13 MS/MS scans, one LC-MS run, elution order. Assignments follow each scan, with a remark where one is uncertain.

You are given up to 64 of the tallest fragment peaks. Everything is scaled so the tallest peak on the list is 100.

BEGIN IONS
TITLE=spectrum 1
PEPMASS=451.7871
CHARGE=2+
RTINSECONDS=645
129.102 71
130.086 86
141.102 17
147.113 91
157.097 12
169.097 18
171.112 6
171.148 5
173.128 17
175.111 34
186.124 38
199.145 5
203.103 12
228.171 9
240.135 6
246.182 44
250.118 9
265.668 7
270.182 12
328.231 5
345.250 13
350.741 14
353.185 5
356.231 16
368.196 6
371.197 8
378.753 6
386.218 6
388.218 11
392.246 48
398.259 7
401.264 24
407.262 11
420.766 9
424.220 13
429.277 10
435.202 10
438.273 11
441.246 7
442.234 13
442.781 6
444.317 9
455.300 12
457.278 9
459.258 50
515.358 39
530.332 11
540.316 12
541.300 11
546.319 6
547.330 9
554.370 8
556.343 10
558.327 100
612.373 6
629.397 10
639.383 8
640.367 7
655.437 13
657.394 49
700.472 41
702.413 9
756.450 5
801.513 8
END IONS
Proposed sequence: TTK[Carbamidomethyl]AVVVK - 90%
Assignments: 558.33 is b5, 147.11 is y1, 130.09 is y1-NH3, 129.10 is y1-H2O, 459.26 is b4, 657.39 is b6, 246.18 is y2, 700.47 is y6, 515.36 is y5, 175.11 is a2, 401.26 is y7²⁺, 356.23 is K[Carbamidomethyl]AV internal, 350.74 is y6²⁺, 345.25 is y3, 442.23 is b4-NH3, 270.18 is AVV internal, 203.10 is b2, 540.32 is b5-H2O, 455.30 is K[Carbamidomethyl]AVV internal, 530.33 is a5, 541.30 is b5-NH3, 388.22 is b3, 629.40 is a6, 444.32 is y4, 457.28 is TK[Carbamidomethyl]AV internal, 228.17 is y2-H2O, 801.51 is y7, 639.38 is b6-H2O, 371.20 is b3-NH3, 640.37 is b6-NH3, 441.25 is b4-H2O, 171.11 is AV internal, 442.78 is precursor-H2O²⁺, 199.15 is VV internal, 171.15 is VV-CO internal

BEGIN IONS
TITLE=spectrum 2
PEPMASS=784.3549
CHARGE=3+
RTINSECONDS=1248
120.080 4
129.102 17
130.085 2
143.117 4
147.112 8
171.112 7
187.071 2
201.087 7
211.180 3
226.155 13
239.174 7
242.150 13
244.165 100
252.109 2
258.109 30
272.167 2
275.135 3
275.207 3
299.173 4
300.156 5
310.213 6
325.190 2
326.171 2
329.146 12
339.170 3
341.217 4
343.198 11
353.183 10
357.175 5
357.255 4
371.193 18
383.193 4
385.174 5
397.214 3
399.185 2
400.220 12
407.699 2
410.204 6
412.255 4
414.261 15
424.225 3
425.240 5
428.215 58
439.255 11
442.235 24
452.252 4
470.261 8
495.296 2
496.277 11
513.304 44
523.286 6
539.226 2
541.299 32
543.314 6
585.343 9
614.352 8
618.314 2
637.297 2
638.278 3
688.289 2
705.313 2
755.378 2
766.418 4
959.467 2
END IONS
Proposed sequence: none found

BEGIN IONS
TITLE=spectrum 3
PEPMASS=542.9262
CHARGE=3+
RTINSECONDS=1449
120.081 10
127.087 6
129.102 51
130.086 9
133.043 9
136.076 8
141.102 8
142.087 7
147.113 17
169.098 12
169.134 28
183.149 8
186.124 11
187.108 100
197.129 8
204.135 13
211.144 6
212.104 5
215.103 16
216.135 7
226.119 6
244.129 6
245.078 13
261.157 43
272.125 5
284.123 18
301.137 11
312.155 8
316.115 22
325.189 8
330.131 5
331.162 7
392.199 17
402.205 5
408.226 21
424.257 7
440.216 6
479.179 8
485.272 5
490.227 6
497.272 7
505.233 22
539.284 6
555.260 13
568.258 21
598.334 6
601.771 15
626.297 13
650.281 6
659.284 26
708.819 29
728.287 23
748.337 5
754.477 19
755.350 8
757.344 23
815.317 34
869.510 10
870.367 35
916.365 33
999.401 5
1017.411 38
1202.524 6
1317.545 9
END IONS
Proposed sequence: LPVDK[Carbamidomethyl]TTSC[Carbamidomethyl]C[Carbamidomethyl]FGGK - 75%
Assignments: 187.11 is y2-NH3, 129.10 is y1-H2O, 261.16 is y3, 1017.41 is y9, 815.32 is y7, 916.37 is y8, 708.82 is y12²⁺, 169.13 is PV-CO internal, 659.28 is y11²⁺, 757.34 is y13²⁺, 728.29 is y6, 505.23 is y13³⁺, 568.26 is y5, 408.23 is y4, 147.11 is y1, 215.10 is VD internal, 601.77 is y10²⁺, 204.14 is y2, 186.12 is y2-H2O, 120.08 is F immonium, 130.09 is y1-NH3, 133.04 is C(cam) immonium, 183.15 is a2, 312.16 is PVD internal, 197.13 is PV internal, 497.27 is PVDK[Carbamidomethyl] internal, 244.13 is y3-NH3, 1202.52 is y10, 650.28 is y11-H2O²⁺, 211.14 is b2, 748.34 is y13-H2O²⁺, 999.40 is y9-H2O

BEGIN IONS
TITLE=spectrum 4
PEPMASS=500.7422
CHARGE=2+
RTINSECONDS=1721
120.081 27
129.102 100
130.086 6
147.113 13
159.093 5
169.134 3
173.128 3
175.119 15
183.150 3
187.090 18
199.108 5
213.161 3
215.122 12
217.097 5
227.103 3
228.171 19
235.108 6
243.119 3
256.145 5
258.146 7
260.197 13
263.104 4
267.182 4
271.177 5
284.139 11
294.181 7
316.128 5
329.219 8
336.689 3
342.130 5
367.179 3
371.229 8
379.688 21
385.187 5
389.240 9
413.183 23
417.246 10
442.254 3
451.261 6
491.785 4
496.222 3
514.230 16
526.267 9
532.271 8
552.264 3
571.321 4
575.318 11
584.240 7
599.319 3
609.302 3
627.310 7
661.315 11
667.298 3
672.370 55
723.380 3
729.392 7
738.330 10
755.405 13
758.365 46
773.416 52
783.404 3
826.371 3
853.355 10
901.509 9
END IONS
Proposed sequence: no peptide assigned

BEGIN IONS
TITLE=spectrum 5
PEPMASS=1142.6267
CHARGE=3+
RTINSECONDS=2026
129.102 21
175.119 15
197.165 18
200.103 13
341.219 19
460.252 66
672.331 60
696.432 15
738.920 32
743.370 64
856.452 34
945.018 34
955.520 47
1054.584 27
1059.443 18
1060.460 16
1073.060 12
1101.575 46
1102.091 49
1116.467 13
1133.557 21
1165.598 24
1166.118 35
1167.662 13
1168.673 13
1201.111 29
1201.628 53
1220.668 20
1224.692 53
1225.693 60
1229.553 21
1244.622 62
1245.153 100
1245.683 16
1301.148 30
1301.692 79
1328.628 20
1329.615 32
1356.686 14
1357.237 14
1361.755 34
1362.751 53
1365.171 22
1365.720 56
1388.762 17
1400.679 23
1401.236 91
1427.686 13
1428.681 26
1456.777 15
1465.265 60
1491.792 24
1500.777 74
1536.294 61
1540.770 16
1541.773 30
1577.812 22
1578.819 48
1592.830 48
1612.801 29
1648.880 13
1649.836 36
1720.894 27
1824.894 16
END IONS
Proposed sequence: KILAAQAQLSAQ[Deamidated]GGAQPSVEAPAPPRPTATQLTR - 80%; else KILAAQAQLSAQGGAQ[Deamidated]PSVEAPAPPRPTATQLTR - 5%
Same sequence; the site is what is uncertain.
Assignments (best match): 1245.15 is y25²⁺, 1401.24 is y28²⁺, 1301.69 is y26²⁺, 1500.78 is y30²⁺, 1536.29 is y31²⁺, 1225.69 is b12 iso1, 1465.27 is y29²⁺, 1365.72 is y27²⁺, 1224.69 is b12, 1201.63 is y24²⁺, 1592.83 is y32²⁺, 1101.58 is y22²⁺, 1166.12 is y23²⁺, 945.02 is y18²⁺, 738.92 is y14²⁺, 1491.79 is y30-H2O²⁺, 1220.67 is y11-NH3, 1388.76 is y13-NH3, 175.12 is y1, 696.43 is b7, 1356.69 is y27-H2O²⁺, 200.10 is AQ internal, 1073.06 is y21²⁺

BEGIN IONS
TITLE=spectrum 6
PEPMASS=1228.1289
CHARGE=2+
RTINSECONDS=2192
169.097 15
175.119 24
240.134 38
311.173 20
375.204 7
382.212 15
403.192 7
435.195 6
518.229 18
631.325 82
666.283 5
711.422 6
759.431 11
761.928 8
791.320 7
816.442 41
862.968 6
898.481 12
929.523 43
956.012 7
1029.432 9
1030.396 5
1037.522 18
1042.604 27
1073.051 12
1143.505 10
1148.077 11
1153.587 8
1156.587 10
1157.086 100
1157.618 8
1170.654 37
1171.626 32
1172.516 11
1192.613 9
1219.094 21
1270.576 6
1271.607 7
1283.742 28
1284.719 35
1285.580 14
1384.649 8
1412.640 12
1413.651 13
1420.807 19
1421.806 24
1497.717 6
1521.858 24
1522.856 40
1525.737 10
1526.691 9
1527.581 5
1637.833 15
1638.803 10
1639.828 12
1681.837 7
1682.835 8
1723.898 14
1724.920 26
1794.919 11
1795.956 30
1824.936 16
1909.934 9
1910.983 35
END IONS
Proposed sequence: AAPAAYDASDTHLQILGKPVMER as its M+1 isotope - 99%
Assignments: 1157.09 is y21²⁺ iso1, 631.33 is y5, 929.52 is y8, 816.44 is y7, 1522.86 is y13 iso1, 240.13 is b3, 1170.65 is y10, 1283.74 is y11, 1042.60 is y9, 175.12 is y1, 1421.81 is y12 iso1, 1521.86 is y13, 1219.09 is precursor-NH3²⁺, 311.17 is b4, 1420.81 is y12, 382.21 is b5, 169.10 is AP internal, 1723.90 is y15, 1413.65 is b14 iso1, 1412.64 is b14, 759.43 is y6, 1794.92 is y16, 1148.08 is y21-NH3²⁺, 1525.74 is b15, 1638.80 is b16, 1156.59 is y21²⁺, 1384.65 is a14, 435.20 is y3

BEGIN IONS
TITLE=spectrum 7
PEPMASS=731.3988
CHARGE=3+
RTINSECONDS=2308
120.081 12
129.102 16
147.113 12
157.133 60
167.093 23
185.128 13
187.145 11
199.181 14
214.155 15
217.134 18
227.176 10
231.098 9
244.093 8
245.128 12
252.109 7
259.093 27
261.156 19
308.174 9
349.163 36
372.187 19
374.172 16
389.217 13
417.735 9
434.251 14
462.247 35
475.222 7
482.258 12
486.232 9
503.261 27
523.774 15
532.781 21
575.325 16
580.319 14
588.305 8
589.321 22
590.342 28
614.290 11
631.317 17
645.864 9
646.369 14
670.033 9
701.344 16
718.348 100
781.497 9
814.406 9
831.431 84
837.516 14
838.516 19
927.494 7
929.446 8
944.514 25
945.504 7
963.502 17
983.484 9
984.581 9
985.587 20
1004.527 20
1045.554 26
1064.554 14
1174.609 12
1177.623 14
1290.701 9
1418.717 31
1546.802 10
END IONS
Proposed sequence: ALPGH[Carbamidomethyl]LKPFETLLSQNQGGK - 55%; else ALPGHLK[Carbamidomethyl]PFETLLSQNQGGK - 15%
Same sequence; the site is what is uncertain.
Assignments (best match): 718.35 is y7, 831.43 is y8, 157.13 is a2, 349.16 is PGH[Carbamidomethyl] internal, 462.25 is LPGH[Carbamidomethyl] internal, 1418.72 is y13, 590.34 is PGH[Carbamidomethyl]LK internal, 503.26 is y5, 1045.55 is y10, 944.51 is y9, 1004.53 is y18²⁺, 372.19 is y4-NH3, 261.16 is y3, 217.13 is PF-CO internal, 631.32 is y6, 701.34 is y13-NH3²⁺, 129.10 is y1-H2O, 374.17 is PFE internal, 646.37 is b6, 199.18 is LL-CO internal, 185.13 is b2, 389.22 is y4, 245.13 is PF internal, 1174.61 is y11, 147.11 is y1, 120.08 is F immonium, 614.29 is y6-NH3, 227.18 is LL internal, 1546.80 is y14, 814.41 is y8-NH3, 231.10 is ET internal, 308.17 is H[Carbamidomethyl]L internal, 486.23 is y5-NH3, 588.31 is PFETL internal, 475.22 is PFET internal, 252.11 is GH[Carbamidomethyl] internal, 927.49 is y16²⁺

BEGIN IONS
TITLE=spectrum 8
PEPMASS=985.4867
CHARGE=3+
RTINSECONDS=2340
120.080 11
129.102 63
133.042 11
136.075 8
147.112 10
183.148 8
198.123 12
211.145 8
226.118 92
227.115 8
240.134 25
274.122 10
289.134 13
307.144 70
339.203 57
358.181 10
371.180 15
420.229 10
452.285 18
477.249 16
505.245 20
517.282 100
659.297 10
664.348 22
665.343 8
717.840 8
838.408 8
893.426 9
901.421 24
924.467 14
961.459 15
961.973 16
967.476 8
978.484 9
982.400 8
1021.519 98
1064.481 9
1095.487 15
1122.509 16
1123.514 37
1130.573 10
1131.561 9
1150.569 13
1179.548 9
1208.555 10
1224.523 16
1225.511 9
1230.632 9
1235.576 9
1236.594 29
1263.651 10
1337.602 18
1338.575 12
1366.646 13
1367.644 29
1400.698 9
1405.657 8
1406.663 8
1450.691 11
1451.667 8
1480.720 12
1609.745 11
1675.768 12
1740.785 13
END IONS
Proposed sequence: EKPQIIC[Carbamidomethyl]YPETGHHIEPPYFPLC[Carbamidomethyl]K as its M+1 isotope - 98%
Assignments: 517.28 is y4, 1021.52 is y8, 307.14 is y2, 129.10 is y1-H2O, 339.20 is PQI internal, 240.13 is b2-H2O, 664.35 is y5, 505.25 is PPYF internal, 452.29 is PQII internal, 477.25 is HIEP internal, 961.46 is y16²⁺, 924.47 is y7, 289.13 is y2-H2O, 1150.57 is y9, 133.04 is C(cam) immonium, 120.08 is F immonium, 420.23 is y3, 1263.65 is y10, 147.11 is y1, 1179.55 is y19²⁺, 893.43 is b15-H2O²⁺, 1400.70 is y11, 136.08 is Y immonium

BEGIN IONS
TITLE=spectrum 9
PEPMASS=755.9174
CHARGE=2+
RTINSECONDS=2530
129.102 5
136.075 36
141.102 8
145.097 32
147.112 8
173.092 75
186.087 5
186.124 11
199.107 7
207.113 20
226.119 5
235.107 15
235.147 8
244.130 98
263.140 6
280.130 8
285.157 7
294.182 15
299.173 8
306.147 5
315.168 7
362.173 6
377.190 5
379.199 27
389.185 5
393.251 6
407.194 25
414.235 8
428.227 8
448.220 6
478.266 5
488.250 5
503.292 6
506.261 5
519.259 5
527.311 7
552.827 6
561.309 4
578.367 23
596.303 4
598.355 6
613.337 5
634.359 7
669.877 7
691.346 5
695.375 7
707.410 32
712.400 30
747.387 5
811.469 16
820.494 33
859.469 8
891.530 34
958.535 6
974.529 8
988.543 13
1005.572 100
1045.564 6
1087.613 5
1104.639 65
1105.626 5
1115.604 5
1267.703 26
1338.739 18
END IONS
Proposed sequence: TAAYVNAIEK[Carbamidomethyl]VFK - 75%
Assignments: 1005.57 is y8, 244.13 is b3, 173.09 is b2, 1104.64 is y9, 136.08 is Y immonium, 891.53 is y7, 820.49 is y6, 145.10 is a2, 707.41 is y5, 379.20 is a4, 1267.70 is y10, 407.19 is b4, 578.37 is y4, 207.11 is AY-CO internal, 1338.74 is y11, 235.11 is AY internal, 294.18 is y2, 988.54 is y8-NH3, 235.15 is YV-CO internal, 414.24 is EK[Carbamidomethyl]V internal, 147.11 is y1, 299.17 is NAI internal, 315.17 is EK[Carbamidomethyl] internal, 285.16 is VNA internal, 634.36 is y10²⁺, 669.88 is y11²⁺, 263.14 is YV internal, 448.22 is AYVN internal, 503.29 is y8²⁺, 393.25 is y3, 552.83 is y9²⁺, 389.19 is b4-H2O, 306.15 is AAY internal, 129.10 is y1-H2O, 506.26 is b5, 488.25 is b5-H2O, 226.12 is b3-H2O, 478.27 is a5, 1087.61 is y9-NH3, 691.35 is b7, 186.09 is NA internal

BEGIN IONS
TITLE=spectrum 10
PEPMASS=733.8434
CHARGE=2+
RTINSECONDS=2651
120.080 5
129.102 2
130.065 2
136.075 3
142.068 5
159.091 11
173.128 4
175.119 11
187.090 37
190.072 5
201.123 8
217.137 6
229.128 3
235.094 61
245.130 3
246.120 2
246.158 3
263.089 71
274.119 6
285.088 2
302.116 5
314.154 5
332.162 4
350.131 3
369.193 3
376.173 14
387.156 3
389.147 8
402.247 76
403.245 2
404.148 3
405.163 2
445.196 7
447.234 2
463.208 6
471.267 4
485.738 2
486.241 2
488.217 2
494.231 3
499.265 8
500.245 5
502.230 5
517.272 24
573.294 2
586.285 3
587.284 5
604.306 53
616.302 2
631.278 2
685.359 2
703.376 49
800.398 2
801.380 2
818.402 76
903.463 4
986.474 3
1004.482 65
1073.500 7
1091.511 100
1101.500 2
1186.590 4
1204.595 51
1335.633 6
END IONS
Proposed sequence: MMLSWDVSN[Deamidated]GVAR - 99%
Assignments: 1091.51 is y10, 402.25 is y4, 818.40 is y8, 263.09 is b2, 1004.48 is y9, 235.09 is a2, 604.31 is y6, 1204.60 is y11, 703.38 is y7, 517.27 is y5, 376.17 is b3, 159.09 is W immonium, 175.12 is y1, 201.12 is LS internal, 389.15 is SWD internal, 445.20 is b4-H2O, 1073.50 is y10-H2O, 463.21 is b4, 1335.63 is y12, 274.12 is SW internal, 217.14 is ML-CO internal, 502.23 is LSWD internal, 302.12 is WD internal, 587.28 is y6-NH3, 500.25 is y5-NH3, 173.13 is LS-CO internal, 1186.59 is y11-H2O, 229.13 is y2-NH3, 245.13 is ML internal, 246.16 is y2, 986.47 is y9-H2O, 494.23 is y9-NH3²⁺, 800.40 is y8-H2O, 801.38 is y8-NH3, 488.22 is SWDV internal, 631.28 is b5-H2O, 685.36 is y7-H2O

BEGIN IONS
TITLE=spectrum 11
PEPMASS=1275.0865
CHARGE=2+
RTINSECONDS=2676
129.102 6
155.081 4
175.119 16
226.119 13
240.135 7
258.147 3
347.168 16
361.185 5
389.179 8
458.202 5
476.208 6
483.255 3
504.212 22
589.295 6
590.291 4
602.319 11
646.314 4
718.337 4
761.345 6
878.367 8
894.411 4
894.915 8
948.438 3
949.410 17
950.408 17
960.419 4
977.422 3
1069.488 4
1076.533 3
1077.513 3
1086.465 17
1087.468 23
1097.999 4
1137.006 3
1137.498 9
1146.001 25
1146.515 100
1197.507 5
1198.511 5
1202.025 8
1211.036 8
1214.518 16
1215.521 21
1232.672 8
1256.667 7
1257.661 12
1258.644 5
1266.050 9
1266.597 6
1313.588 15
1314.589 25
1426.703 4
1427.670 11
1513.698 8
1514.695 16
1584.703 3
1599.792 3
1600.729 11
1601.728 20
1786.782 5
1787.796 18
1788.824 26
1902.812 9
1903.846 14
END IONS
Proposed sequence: KEPGAYDWSSIVQ[Deamidated]HAC[Carbamidomethyl]ELEGDR as its M+1 isotope - 90%
Assignments: 1314.59 is y11, 1146.00 is y20²⁺, 1087.47 is y9 iso1, 504.21 is PGAYD internal, 1215.52 is y10, 1601.73 is y14, 1787.80 is y15, 1086.47 is y9, 950.41 is y8 iso1, 949.41 is y8, 347.17 is y3, 175.12 is y1, 1514.70 is y13, 226.12 is PGA internal, 1427.67 is y12, 1137.50 is y20-NH3²⁺, 1902.81 is y16, 1266.05 is precursor-NH3²⁺, 389.18 is PGAY internal, 878.37 is y7, 1202.03 is y21-NH3²⁺, 894.92 is y15²⁺ iso1, 240.14 is b2-H2O, 761.35 is b7, 589.30 is y5, 476.21 is y4, 458.20 is y4-H2O, 1198.51 is y10-H2O iso1, 1197.51 is y10-H2O, 155.08 is PG internal, 894.41 is y15²⁺, 646.31 is b6, 718.34 is y6, 483.26 is b5, 258.15 is b2, 1584.70 is y14-NH3, 1137.01 is y20-H2O²⁺

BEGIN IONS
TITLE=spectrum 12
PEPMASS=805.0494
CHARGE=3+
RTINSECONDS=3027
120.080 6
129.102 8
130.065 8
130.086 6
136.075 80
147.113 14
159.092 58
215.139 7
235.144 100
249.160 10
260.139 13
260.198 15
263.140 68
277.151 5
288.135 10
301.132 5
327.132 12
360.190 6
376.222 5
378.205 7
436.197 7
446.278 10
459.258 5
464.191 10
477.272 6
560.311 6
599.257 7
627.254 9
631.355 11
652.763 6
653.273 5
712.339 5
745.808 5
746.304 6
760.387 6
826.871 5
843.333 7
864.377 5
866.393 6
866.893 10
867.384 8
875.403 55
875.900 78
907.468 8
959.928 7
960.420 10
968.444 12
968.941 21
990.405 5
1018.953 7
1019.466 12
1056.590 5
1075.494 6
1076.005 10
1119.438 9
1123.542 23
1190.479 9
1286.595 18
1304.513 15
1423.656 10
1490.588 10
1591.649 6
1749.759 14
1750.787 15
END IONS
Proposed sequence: VYITWPNDHYSEFEANWLK as its M+1 isotope - 99%
Assignments: 235.14 is a2, 136.08 is Y immonium, 875.90 is y14²⁺ iso1, 263.14 is b2, 159.09 is W immonium, 875.40 is y14²⁺, 1123.54 is y9, 968.94 is y15²⁺ iso1, 1286.60 is y10, 260.20 is y2, 1749.76 is y14, 147.11 is y1, 260.14 is TW-CO internal, 1019.47 is y8-NH3, 327.13 is PND internal, 968.44 is y15²⁺, 631.36 is y5, 446.28 is y3, 464.19 is PNDH internal, 288.14 is TW internal, 866.89 is y14-NH3²⁺, 1423.66 is y11, 627.25 is PNDHY internal, 907.47 is y7, 129.10 is y1-H2O, 215.14 is IT internal, 959.93 is y15-NH3²⁺, 1018.95 is y16²⁺, 378.21 is YIT internal, 130.09 is y1-NH3, 477.27 is b4, 560.31 is y4, 760.39 is y6, 866.39 is y14-H2O²⁺, 1075.49 is y17²⁺, 360.19 is YIT-H2O internal, 120.08 is F immonium, 376.22 is b3, 826.87 is b13²⁺, 459.26 is b4-H2O, 712.34 is y11²⁺, 301.13 is HY internal

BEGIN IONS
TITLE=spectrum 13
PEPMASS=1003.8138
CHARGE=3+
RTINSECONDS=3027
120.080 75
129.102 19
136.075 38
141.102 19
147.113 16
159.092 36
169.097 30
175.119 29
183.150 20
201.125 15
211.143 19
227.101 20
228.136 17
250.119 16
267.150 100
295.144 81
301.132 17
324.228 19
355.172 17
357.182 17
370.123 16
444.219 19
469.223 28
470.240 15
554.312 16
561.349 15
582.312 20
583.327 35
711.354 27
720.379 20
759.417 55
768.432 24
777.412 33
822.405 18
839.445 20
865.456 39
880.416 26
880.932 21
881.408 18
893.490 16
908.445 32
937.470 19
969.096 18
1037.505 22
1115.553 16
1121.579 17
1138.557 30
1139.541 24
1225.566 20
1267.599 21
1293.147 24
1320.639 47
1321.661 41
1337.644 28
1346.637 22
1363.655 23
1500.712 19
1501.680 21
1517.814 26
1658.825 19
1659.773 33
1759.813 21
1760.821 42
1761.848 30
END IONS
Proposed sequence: FFMPAWNLEITGTYAQTEMGHGTHLR as its M+1 isotope - 90%
Assignments: 267.15 is a2, 295.14 is b2, 120.08 is F immonium, 1760.82 is y16 iso1, 136.08 is Y immonium, 159.09 is W immonium, 583.33 is y5, 777.41 is y7, 908.45 is y8, 1138.56 is y10, 175.12 is y1, 1337.64 is y12, 469.22 is PAWN internal, 880.42 is y16²⁺, 1037.51 is y9, 1759.81 is y16, 720.38 is y6, 1500.71 is y13

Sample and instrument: Taxon: Mus musculus. Experimental condition: material: liver; extract: carbamyl-lysine peptide immunoenrichment. The digestion used trypsin. Instrument: Orbitrap Fusion Lumos; fragmentation: HCD.